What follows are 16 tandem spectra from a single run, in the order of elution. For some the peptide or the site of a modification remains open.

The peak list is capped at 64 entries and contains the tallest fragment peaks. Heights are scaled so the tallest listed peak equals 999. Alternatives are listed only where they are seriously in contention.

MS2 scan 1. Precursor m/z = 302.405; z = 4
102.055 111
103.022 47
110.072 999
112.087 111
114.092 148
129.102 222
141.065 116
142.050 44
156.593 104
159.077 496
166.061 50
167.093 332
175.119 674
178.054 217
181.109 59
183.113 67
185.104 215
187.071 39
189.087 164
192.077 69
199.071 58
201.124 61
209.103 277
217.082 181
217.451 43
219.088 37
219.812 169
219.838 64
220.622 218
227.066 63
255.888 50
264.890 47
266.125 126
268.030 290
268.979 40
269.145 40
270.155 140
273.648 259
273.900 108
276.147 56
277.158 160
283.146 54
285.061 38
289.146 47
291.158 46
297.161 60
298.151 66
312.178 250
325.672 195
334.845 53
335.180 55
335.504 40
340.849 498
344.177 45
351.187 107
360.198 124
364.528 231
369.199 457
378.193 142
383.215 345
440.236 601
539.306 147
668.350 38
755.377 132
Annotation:
m/z 175.119: y1
m/z 369.199: y2
m/z 185.104: y2(2+)
m/z 440.236: y3
m/z 220.622: y3(2+)
m/z 539.306: y4
m/z 270.155: y4(2+)
m/z 668.350: y5
m/z 755.377: y6
m/z 378.193: y6(2+)
m/z 340.849: y8(3+)
m/z 255.888: y8(4+)
m/z 364.528: y9(3+)
m/z 273.648: y9(4+)
m/z 187.071: b2
m/z 351.187: y2-H2O
m/z 325.672: y5-H2O(2+)
m/z 159.077: a2
m/z 298.151: prec-NH3(4+)
m/z 181.109: int AH-CO
m/z 189.087: int SE-CO
m/z 199.071: int SE-H2O
m/z 209.103: int AH
m/z 217.082: int SE
m/z 266.125: int AH[Carbamidomethyl]
m/z 102.055: immonium E
m/z 110.072: immonium H
m/z 112.087: immonium R-NH3
m/z 273.900: y9(4+) isotope
Best match: DAHKSEVAH[Carbamidomethyl]R - fair, 75% or other - speculative, 25%

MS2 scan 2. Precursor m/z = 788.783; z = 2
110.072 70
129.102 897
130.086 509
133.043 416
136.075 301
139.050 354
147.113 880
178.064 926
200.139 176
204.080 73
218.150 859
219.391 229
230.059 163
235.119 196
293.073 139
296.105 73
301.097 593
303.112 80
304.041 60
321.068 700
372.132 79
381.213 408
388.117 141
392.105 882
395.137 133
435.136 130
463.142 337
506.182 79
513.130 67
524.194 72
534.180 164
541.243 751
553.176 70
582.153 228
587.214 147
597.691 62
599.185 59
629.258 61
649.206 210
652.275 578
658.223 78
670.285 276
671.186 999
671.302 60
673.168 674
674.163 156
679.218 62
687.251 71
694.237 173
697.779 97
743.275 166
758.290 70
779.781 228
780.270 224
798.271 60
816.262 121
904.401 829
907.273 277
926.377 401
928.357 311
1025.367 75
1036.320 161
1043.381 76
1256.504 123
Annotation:
m/z 147.113: y1
m/z 218.150: y2
m/z 381.213: y3
m/z 541.243: y4
m/z 670.285: y5
m/z 904.401: y7
m/z 1043.381: y8
m/z 1256.504: y11
m/z 321.068: b2
m/z 392.105: b3
m/z 463.142: b4
m/z 534.180: b5
m/z 673.168: b6
m/z 907.273: b8
m/z 1036.320: b9
m/z 129.102: y1-H2O
m/z 130.086: y1-NH3
m/z 200.139: y2-H2O
m/z 652.275: y5-H2O
m/z 1025.367: y8-H2O
m/z 133.043: a1
m/z 293.073: a2
m/z 506.182: a5
m/z 779.781: prec-H2O(2+)
m/z 780.270: prec-NH3(2+)
m/z 235.119: int PH
m/z 303.112: int C[Carbamidomethyl]AA
m/z 395.137: int C[Carbamidomethyl]YA
m/z 524.194: int PHEC[Carbamidomethyl]
m/z 687.251: int PHEC[Carbamidomethyl]Y
m/z 758.290: int PHEC[Carbamidomethyl]YA
m/z 110.072: immonium H
m/z 136.075: immonium Y
Best match: C[Carbamidomethyl]C[Carbamidomethyl]AAADPHEC[Carbamidomethyl]YAK plus an aluminium ion in place of three protons (+23.958 Da), site not determined - good, 90%

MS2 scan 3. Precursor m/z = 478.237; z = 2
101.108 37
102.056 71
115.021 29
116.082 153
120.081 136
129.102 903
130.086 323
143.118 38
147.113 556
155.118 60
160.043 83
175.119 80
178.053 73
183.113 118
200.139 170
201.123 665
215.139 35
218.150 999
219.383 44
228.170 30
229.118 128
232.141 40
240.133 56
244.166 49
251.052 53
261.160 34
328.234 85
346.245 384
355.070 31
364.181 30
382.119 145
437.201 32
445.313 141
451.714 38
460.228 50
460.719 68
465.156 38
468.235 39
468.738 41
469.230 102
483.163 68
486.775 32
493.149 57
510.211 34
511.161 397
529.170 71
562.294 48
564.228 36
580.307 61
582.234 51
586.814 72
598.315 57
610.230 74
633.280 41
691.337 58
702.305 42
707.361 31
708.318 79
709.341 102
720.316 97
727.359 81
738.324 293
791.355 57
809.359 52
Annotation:
m/z 147.113: y1
m/z 218.150: y2
m/z 346.245: y3
m/z 445.313: y4
m/z 727.359: y6
m/z 364.181: y6(2+)
m/z 229.118: b2
m/z 382.119: b3
m/z 511.161: b4
m/z 610.230: b5
m/z 738.324: b6
m/z 809.359: b7
m/z 129.102: y1-H2O
m/z 130.086: y1-NH3
m/z 200.139: y2-H2O
m/z 328.234: y3-H2O
m/z 709.341: y6-H2O
m/z 493.149: b4-H2O
m/z 720.316: b6-H2O
m/z 791.355: b7-H2O
m/z 201.123: a2
m/z 483.163: a4
m/z 582.234: a5
m/z 469.230: prec-H2O(2+)
m/z 228.170: int VK
m/z 510.211: int E[Cation:Al]EVK
m/z 101.108: immonium K
m/z 102.056: immonium E
Best match: DLEEVKAK + an aluminium ion in place of three protons (+23.958 Da) (site open) - good, 90%

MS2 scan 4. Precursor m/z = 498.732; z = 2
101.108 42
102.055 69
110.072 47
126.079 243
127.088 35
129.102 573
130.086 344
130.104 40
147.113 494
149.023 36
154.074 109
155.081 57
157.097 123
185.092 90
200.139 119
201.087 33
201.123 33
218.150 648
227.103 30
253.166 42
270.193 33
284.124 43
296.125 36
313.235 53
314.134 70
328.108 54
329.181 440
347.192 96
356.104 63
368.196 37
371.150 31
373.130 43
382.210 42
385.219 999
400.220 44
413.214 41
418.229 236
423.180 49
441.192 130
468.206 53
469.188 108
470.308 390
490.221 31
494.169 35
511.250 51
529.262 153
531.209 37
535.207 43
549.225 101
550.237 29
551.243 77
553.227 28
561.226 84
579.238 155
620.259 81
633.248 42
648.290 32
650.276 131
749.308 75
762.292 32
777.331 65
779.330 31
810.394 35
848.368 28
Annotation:
m/z 147.113: y1
m/z 218.150: y2
m/z 347.192: y3
m/z 418.229: y4
m/z 185.092: b2
m/z 579.238: b5
m/z 650.276: b6
m/z 129.102: y1-H2O
m/z 130.086: y1-NH3
m/z 200.139: y2-H2O
m/z 201.123: y2-NH3
m/z 329.181: y3-H2O
m/z 400.220: y4-H2O
m/z 529.262: y5-NH3
m/z 561.226: b5-H2O
m/z 633.248: b6-NH3
m/z 762.292: b7-NH3
m/z 157.097: a2
m/z 551.243: a5
m/z 490.221: prec-NH3(2+)
m/z 201.087: int AE
m/z 101.108: immonium K
m/z 102.055: immonium E
m/z 130.104: y1-H2O isotope
Best match: SPELQAEAK and an aluminium ion in place of three protons (+23.958 Da), position not fixed by the fragments - good, 90%

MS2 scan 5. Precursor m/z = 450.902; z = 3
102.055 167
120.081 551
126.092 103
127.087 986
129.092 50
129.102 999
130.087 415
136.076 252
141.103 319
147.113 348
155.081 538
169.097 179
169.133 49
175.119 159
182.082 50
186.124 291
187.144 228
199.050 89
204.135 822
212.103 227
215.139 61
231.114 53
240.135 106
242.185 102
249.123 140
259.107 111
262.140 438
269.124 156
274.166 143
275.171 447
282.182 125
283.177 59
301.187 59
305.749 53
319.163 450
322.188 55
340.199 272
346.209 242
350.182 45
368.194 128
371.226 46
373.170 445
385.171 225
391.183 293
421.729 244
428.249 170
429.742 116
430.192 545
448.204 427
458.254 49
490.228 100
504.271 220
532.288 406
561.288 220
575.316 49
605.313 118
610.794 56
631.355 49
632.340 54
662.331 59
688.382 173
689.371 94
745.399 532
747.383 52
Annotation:
m/z 147.113: y1
m/z 262.140: y2
m/z 391.183: y3
m/z 504.271: y4
m/z 605.313: y5
m/z 428.249: b3
m/z 575.316: b4
m/z 632.340: b5
m/z 129.102: y1-H2O
m/z 130.087: y1-NH3
m/z 373.170: y3-H2O
m/z 282.182: b2-NH3
m/z 141.103: b2-H2O(2+)
m/z 102.055: immonium E
m/z 120.081: immonium F
Best match: [Carbamidomethyl]-LKEFGNTLEDK - tentative, 50% or LKE[Carbamidomethyl]FGNTLEDK - speculative, 15% or LK[Carbamidomethyl]EFGNTLEDK - speculative, 5% or other - speculative, 30%
Too few site-determining ions to place the modification firmly.

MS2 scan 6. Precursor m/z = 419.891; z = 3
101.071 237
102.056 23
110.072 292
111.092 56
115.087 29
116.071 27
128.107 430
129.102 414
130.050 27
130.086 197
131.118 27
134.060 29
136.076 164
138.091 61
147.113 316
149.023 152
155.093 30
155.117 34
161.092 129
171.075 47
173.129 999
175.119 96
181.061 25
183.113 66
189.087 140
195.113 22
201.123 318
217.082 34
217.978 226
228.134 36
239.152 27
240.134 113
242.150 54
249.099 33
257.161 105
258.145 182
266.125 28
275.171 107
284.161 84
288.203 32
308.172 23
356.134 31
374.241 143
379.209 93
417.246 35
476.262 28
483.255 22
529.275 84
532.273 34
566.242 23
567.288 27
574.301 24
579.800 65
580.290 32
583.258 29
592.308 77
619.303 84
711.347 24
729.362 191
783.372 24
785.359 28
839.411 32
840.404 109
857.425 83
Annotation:
m/z 147.113: y1
m/z 275.171: y2
m/z 138.091: y2(2+)
m/z 374.241: y3
m/z 592.308: y4
m/z 729.362: y5
m/z 857.425: y6
m/z 529.275: y8(2+)
m/z 579.800: y9(2+)
m/z 201.123: b2
m/z 129.102: y1-H2O
m/z 130.086: y1-NH3
m/z 257.161: y2-H2O
m/z 258.145: y2-NH3
m/z 574.301: y4-H2O
m/z 840.404: y6-NH3
m/z 183.113: b2-H2O
m/z 173.129: a2
m/z 161.092: int TS-CO
m/z 171.075: int TS-H2O
m/z 189.087: int TS
m/z 228.134: int VQ
m/z 242.150: int IQ
m/z 266.125: int QH
m/z 356.134: int HW[Dioxidation]
m/z 379.209: int IQH
m/z 583.258: int QHW[Dioxidation]V
m/z 101.071: immonium Q
m/z 110.072: immonium H
Best match: VTSIQHW[Dioxidation]VQK - good, 90%
Formula: C56H88N16O17

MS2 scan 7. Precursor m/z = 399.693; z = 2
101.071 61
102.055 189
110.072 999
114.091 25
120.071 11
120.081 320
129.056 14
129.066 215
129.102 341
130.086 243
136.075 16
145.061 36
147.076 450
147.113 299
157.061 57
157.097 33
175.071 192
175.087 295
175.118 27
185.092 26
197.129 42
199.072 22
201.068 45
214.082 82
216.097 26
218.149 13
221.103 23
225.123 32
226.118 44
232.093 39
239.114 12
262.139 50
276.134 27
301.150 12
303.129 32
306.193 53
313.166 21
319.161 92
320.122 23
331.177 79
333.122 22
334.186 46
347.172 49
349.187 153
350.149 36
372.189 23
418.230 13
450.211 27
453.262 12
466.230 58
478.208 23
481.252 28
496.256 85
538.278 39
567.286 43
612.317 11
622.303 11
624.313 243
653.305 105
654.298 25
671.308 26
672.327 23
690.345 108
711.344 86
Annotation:
m/z 147.113: y1
m/z 349.187: y2
m/z 496.256: y3
m/z 567.286: y4
m/z 624.313: y5
m/z 711.344: y6
m/z 175.071: b2
m/z 232.093: b3
m/z 303.129: b4
m/z 129.102: y1-H2O
m/z 130.086: y1-NH3
m/z 331.177: y2-H2O
m/z 347.172: y6-H2O(2+)
m/z 157.061: b2-H2O
m/z 214.082: b3-H2O
m/z 147.076: a2
m/z 101.071: int GA-CO
m/z 129.066: int GA
m/z 145.061: int SG
m/z 216.097: int SGA
m/z 276.134: int GAF
m/z 350.149: int FW[Oxidation]
m/z 478.208: int GAFW[Oxidation]
m/z 120.081: immonium F
Best match: SSGAFW[Oxidation]K - good, 90%
Formula: C37H51N9O11

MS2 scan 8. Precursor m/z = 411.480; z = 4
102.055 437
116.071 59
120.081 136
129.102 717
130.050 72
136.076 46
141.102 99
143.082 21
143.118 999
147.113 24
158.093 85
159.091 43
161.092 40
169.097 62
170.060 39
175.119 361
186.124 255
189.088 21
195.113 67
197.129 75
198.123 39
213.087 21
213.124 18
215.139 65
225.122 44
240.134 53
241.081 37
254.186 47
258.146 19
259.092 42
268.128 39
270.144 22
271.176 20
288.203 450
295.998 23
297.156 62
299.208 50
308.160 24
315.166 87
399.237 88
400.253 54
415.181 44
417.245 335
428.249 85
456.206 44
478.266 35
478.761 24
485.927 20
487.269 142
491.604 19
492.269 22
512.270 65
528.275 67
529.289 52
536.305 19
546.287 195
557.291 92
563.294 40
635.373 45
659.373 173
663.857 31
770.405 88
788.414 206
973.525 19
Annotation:
m/z 175.119: y1
m/z 288.203: y2
m/z 417.245: y3
m/z 546.287: y4
m/z 659.373: y5
m/z 788.414: y6
m/z 973.525: y8
m/z 487.269: y8(2+)
m/z 491.604: y12(3+)
m/z 299.208: b2
m/z 428.249: b3
m/z 557.291: b4
m/z 158.093: y1-NH3
m/z 271.176: y2-NH3
m/z 399.237: y3-H2O
m/z 528.275: y4-H2O
m/z 770.405: y6-H2O
m/z 478.266: y8-H2O(2+)
m/z 141.102: b2-H2O(2+)
m/z 270.144: b4-H2O(2+)
m/z 143.118: a1
m/z 400.253: a3
m/z 186.124: int GK
m/z 240.134: int KE-H2O
m/z 241.081: int EE-H2O
m/z 258.146: int KE
m/z 259.092: int EE
m/z 297.156: int GKE-H2O
m/z 315.166: int GKE
m/z 102.055: immonium E
Best match: [Carbamidomethyl]-LKEEIGKELEELR - fair, 75% or LK[Carbamidomethyl]EEIGKELEELR - speculative, 15% or other - speculative, 10%
Too few site-determining ions to place the modification firmly.

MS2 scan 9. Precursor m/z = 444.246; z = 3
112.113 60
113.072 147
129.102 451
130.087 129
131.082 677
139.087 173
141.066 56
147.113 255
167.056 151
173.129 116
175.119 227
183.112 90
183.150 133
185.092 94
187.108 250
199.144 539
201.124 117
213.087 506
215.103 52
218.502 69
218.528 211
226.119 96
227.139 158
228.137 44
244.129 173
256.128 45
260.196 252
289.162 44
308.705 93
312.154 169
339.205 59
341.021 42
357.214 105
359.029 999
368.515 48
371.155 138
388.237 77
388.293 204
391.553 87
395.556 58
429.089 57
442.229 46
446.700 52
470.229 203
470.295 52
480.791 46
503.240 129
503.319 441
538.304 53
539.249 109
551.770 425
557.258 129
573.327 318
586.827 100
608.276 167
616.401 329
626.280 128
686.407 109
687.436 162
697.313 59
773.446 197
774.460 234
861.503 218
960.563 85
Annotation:
m/z 147.113: y1
m/z 260.196: y2
m/z 388.293: y3
m/z 503.319: y4
m/z 616.401: y5
m/z 308.705: y5(2+)
m/z 687.436: y6
m/z 774.460: y7
m/z 861.503: y8
m/z 960.563: y9
m/z 480.791: y9(2+)
m/z 538.304: y10(2+)
m/z 586.827: y11(2+)
m/z 391.553: y11(3+)
m/z 256.128: b3
m/z 371.155: b4
m/z 470.229: b5
m/z 557.258: b6
m/z 129.102: y1-H2O
m/z 130.087: y1-NH3
m/z 141.066: b2-H2O
m/z 539.249: b6-H2O
m/z 626.280: b7-H2O
m/z 697.313: b8-H2O
m/z 131.082: a2
m/z 228.137: a3
m/z 442.229: a5
m/z 312.154: int PDV
m/z 357.214: int LDK
m/z 470.295: int LDKL
Best match: GTPDVSSALDKLK - firm, 99%
Formula: C57H99N15O21
Specificity: one end was not made by the enzyme

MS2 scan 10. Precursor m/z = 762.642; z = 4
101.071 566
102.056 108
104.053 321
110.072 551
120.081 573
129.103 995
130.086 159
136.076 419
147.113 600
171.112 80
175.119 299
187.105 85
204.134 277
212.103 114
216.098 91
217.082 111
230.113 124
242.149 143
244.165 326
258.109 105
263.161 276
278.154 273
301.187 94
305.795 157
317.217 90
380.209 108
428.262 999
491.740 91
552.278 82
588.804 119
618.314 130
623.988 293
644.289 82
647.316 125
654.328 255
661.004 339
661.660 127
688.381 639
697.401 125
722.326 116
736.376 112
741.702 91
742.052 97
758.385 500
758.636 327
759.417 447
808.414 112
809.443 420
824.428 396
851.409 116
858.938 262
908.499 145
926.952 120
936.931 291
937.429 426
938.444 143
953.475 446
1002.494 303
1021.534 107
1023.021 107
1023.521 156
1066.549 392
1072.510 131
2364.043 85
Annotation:
m/z 147.113: y1
m/z 278.154: y2
m/z 654.328: y5
m/z 824.428: y7
m/z 953.475: y8
m/z 1066.549: y9
m/z 1023.021: y17(2+)
m/z 428.262: b4
m/z 263.161: b5(2+)
m/z 688.381: b6
m/z 759.417: b7
m/z 380.209: b7(2+)
m/z 1002.494: b9
m/z 552.278: b10(2+)
m/z 926.952: b16(2+)
m/z 618.314: b16(3+)
m/z 661.004: b17(3+)
m/z 741.702: b19(3+)
m/z 129.103: y1-H2O
m/z 130.086: y1-NH3
m/z 588.804: y10-H2O(2+)
m/z 736.376: b13-NH3(2+)
m/z 171.112: int GL
m/z 212.103: int TQ-H2O
m/z 217.082: int DT
m/z 230.113: int TQ
m/z 242.149: int QL
m/z 258.109: int QE
m/z 101.071: immonium Q
m/z 102.056: immonium E
m/z 104.053: immonium M
m/z 110.072: immonium H
m/z 120.081: immonium F
m/z 136.076: immonium Y
m/z 1023.521: y17(2+) isotope
Best match: RSLAPYAQDTQEKLNHQLEGLTFQMK as its M+1 isotope - good, 90% or RSLAPYAQDTQEKLN[Deamidated]HQLEGLTFQMK - speculative, 10%
The 1 Da shift has two readings: isotope or deamidation.
Formula: C133H212N38O42S

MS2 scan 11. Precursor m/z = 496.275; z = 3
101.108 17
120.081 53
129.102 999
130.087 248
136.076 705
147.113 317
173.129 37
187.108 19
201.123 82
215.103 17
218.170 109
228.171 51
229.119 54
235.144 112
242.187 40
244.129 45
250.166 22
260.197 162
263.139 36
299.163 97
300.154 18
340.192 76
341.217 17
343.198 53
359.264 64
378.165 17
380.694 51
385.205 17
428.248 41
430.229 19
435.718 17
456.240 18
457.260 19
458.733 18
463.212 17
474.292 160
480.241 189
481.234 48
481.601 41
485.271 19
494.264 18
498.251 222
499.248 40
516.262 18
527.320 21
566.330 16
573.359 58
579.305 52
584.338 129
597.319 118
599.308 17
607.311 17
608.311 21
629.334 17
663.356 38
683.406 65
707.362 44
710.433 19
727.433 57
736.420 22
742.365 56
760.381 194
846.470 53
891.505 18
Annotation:
m/z 147.113: y1
m/z 260.197: y2
m/z 359.264: y3
m/z 498.251: y4
m/z 597.319: y5
m/z 299.163: y5(2+)
m/z 760.381: y6
m/z 380.694: y6(2+)
m/z 430.229: y7(2+)
m/z 228.171: b2
m/z 343.198: b3
m/z 527.320: b5
m/z 727.433: b7
m/z 129.102: y1-H2O
m/z 130.087: y1-NH3
m/z 242.187: y2-H2O
m/z 480.241: y4-H2O
m/z 579.305: y5-H2O
m/z 742.365: y6-H2O
m/z 173.129: int TV-CO
m/z 201.123: int TV
m/z 229.119: int DL
m/z 235.144: int VY-CO
m/z 244.129: int KD
m/z 263.139: int VY
m/z 300.154: int DLA
m/z 428.248: int KDLA
m/z 101.108: immonium K
m/z 136.076: immonium Y
Best match: VKDLATVYVDVLK with an aluminium ion in place of three protons (+23.958 Da) (unlocalised) - good, 90%

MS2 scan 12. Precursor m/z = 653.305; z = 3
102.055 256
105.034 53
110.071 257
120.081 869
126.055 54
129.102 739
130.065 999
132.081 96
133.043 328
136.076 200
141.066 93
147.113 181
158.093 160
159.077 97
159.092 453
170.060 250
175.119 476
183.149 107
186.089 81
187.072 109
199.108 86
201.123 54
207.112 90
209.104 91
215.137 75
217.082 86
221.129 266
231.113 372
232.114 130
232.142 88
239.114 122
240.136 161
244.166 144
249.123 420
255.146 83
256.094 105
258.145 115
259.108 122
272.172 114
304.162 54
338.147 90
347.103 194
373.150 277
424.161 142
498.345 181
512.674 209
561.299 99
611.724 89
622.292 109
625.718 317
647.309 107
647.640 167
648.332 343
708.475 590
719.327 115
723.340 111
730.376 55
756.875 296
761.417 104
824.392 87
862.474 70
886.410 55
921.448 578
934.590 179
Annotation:
m/z 175.119: y1
m/z 272.172: y2
m/z 498.345: y4
m/z 708.475: y6
m/z 756.875: y13(2+)
m/z 187.072: b2
m/z 347.103: b3
m/z 158.093: y1-NH3
m/z 255.146: y2-NH3
m/z 159.077: a2
m/z 647.309: prec-H2O(3+)
m/z 102.055: immonium E
m/z 133.043: immonium C(cam)
m/z 647.640: prec-H2O(3+) isotope
Best match: GEC[Carbamidomethyl]VPGEQEPEPILIPR with a calcium ion in place of two protons (+37.947 Da); the site is not settled - good, 90%

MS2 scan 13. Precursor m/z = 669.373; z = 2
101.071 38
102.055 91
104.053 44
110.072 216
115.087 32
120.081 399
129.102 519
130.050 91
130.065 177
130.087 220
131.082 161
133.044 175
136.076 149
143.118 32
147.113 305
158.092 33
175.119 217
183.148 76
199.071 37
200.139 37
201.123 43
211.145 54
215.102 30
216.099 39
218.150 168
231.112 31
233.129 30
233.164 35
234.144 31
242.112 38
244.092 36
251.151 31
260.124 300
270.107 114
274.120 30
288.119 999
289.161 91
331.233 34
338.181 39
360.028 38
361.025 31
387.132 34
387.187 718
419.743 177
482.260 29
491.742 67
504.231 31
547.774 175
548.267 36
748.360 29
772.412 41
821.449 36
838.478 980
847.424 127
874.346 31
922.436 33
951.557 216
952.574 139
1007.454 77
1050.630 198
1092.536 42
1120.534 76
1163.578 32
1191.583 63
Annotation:
m/z 175.119: y1
m/z 289.161: y2
m/z 838.478: y7
m/z 419.743: y7(2+)
m/z 951.557: y8
m/z 1050.630: y9
m/z 288.119: b2
m/z 387.187: b3
m/z 158.092: y1-NH3
m/z 821.449: y7-NH3
m/z 270.107: b2-H2O
m/z 482.260: b4-H2O
m/z 260.124: a2
m/z 183.148: int IP-CO
m/z 211.145: int IP
m/z 216.099: int EN-CO
m/z 244.092: int EN
m/z 102.055: immonium E
Best match: TE[Carbamidomethyl]VIPPLIENR - fair, 70% or [Carbamidomethyl]-TEVIPPLIENR - speculative, 5% or other - speculative, 25%
Too few site-determining ions to place the modification firmly.

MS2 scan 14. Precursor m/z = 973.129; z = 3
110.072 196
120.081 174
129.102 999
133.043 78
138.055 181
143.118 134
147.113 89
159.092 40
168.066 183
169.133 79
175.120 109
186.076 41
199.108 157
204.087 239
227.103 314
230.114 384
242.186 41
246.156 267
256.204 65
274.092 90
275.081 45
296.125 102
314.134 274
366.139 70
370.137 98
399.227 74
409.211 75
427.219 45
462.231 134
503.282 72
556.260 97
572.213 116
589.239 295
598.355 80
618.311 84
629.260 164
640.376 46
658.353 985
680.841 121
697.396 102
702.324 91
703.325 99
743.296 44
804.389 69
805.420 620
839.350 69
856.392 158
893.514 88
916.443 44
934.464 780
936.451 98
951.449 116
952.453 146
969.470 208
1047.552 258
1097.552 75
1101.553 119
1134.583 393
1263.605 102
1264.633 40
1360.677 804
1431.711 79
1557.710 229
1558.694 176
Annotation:
m/z 175.120: y1
m/z 246.156: y2
m/z 462.231: y4
m/z 658.353: y6
m/z 805.420: y7
m/z 934.464: y8
m/z 1047.552: y9
m/z 1134.583: y10
m/z 1360.677: y12
m/z 680.841: y12(2+)
m/z 1431.711: y13
m/z 629.260: b5
m/z 743.296: b6
m/z 856.392: b7
m/z 969.470: b8
m/z 1557.710: b13
m/z 1264.633: y22-H2O(2+)
m/z 952.453: b8-NH3
m/z 199.108: int PE-CO
m/z 227.103: int PE
m/z 242.186: int LK
m/z 275.081: int NC[Carbamidomethyl]
m/z 296.125: int PES-H2O
m/z 314.134: int PES
m/z 427.219: int PESI
m/z 556.260: int PESIE
m/z 703.325: int PESIEF
m/z 120.081: immonium F
m/z 133.043: immonium C(cam)
Best match: C[Pyro-carbamidomethyl]DLKENLLKDNC[Carbamidomethyl]APESIEFPVSEAR - fair, 70% or other - speculative, 30%

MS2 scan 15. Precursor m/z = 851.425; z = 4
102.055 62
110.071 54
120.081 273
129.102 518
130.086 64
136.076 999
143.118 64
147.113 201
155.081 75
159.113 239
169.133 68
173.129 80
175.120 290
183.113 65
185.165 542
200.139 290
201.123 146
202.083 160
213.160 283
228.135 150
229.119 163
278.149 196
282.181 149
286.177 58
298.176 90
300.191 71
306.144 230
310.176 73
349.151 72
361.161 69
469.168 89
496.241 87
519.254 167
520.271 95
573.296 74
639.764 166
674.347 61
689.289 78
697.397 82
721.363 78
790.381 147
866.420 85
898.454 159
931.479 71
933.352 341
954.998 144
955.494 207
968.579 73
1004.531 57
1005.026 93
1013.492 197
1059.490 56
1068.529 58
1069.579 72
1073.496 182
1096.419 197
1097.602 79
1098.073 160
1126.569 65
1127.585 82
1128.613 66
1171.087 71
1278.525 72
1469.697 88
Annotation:
m/z 175.120: y1
m/z 573.296: y5
m/z 674.347: y6
m/z 931.479: y8
m/z 1068.529: y9
m/z 898.454: y15(2+)
m/z 954.998: y16(2+)
m/z 1004.531: y17(2+)
m/z 1097.602: y19(2+)
m/z 361.161: b2
m/z 689.289: b5
m/z 933.352: b7
m/z 1096.419: b8
m/z 278.149: y5-H2O(2+)
m/z 1278.525: b10-H2O
m/z 639.764: b10-H2O(2+)
m/z 282.181: int LSV-H2O
m/z 286.177: int SVV
m/z 298.176: int TPV
m/z 300.191: int LSV
m/z 102.055: immonium E
m/z 110.071: immonium H
m/z 136.076: immonium Y
m/z 955.494: y16(2+) isotope
m/z 1005.026: y17(2+) isotope
Best match: [Carbamidomethyl]-RM[Oxidation]PC[Carbamidomethyl]AEDYLSVVLNQLC[Carbamidomethyl]VLHEKTPVSDR - speculative, 35% or other - fair, 65%

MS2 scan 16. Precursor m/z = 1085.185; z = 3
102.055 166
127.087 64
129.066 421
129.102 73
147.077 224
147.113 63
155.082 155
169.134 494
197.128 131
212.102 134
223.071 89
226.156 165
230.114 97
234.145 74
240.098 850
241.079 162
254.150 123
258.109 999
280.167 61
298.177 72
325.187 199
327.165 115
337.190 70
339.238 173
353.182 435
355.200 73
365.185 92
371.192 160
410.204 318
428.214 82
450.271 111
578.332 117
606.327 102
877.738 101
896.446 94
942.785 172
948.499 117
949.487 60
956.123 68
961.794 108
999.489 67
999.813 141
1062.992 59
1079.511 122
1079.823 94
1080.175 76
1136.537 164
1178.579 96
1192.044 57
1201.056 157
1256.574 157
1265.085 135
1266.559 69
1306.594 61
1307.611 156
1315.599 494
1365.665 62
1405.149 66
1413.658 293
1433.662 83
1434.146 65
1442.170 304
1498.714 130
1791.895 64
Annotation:
m/z 147.113: y1
m/z 234.145: y2
m/z 365.185: y3
m/z 948.499: y8
m/z 1178.579: y10
m/z 1307.611: y11
m/z 1791.895: y15
m/z 896.446: y15(2+)
m/z 1062.992: y17(2+)
m/z 1136.537: y18(2+)
m/z 1201.056: y19(2+)
m/z 1265.085: y20(2+)
m/z 1315.599: y21(2+)
m/z 1413.658: y23(2+)
m/z 1442.170: y24(2+)
m/z 1498.714: y25(2+)
m/z 258.109: b2
m/z 371.192: b3
m/z 428.214: b4
m/z 129.102: y1-H2O
m/z 1192.044: y19-H2O(2+)
m/z 1256.574: y20-NH3(2+)
m/z 1306.594: y21-H2O(2+)
m/z 1405.149: y23-NH3(2+)
m/z 1433.662: y24-NH3(2+)
m/z 240.098: b2-H2O
m/z 241.079: b2-NH3
m/z 353.182: b3-H2O
m/z 410.204: b4-H2O
m/z 606.327: b6-H2O
m/z 102.055: a1
m/z 230.114: a2
m/z 1079.511: prec-NH3(3+)
m/z 127.087: int GP-CO
m/z 155.082: int GP
m/z 169.134: int PV-CO
m/z 197.128: int PV
m/z 254.150: int GPV
m/z 280.167: int PVT-H2O
m/z 298.177: int PVT
m/z 355.200: int GPVT
Best match: EQLGPVTQEFW[Dioxidation]DNLEKETEGLRQEMSK - good, 85% or other - speculative, 15%
Formula: C139H217N37O51S

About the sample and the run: Derived from Homo sapiens. Experimental condition: material: HDL from plasma; clinical group: hemodialysis, non-diabetic. Enzyme used for proteolysis: trypsin. The experiment used Q Exactive as its mass spectrometer.